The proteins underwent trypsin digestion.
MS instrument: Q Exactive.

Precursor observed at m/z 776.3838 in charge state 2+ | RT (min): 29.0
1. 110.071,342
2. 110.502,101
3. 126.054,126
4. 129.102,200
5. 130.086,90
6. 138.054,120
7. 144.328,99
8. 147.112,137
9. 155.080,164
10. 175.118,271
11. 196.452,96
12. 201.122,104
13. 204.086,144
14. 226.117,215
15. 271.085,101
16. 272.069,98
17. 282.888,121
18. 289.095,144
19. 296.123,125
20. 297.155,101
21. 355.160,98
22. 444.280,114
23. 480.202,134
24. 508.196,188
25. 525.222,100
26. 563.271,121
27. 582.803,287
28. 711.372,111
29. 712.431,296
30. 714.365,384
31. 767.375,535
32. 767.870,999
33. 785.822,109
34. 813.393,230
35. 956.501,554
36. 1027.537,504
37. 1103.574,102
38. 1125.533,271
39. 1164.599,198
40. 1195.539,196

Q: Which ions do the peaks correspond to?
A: {"175.118": "y1", "714.365": "y5", "956.501": "y8", "1027.537": "y9", "1164.599": "y10", "582.803": "y10^2", "289.095": "b2", "525.222": "b4", "271.085": "b2-H2O", "272.069": "b2-NH3", "508.196": "b4-NH3", "767.375": "precursor-H2O^2", "767.870": "precursor-NH3^2", "226.117": "internal-PQ", "110.071": "H immonium"}

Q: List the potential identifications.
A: QC[Carbamidomethyl]VHAGGKPQQWR (confident)

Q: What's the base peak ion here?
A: m/z 767.870 corresponds to precursor-NH3^2, i.e. the whole peptide after loss of ammonia.

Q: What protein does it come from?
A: VWFD domain-containing protein (A0A671UB16), residues 216 to 228.

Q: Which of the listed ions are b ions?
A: b2 and b4.

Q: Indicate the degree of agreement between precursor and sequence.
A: Using the theoretical m/z of 776.3835, one obtains an error of +0.4 ppm.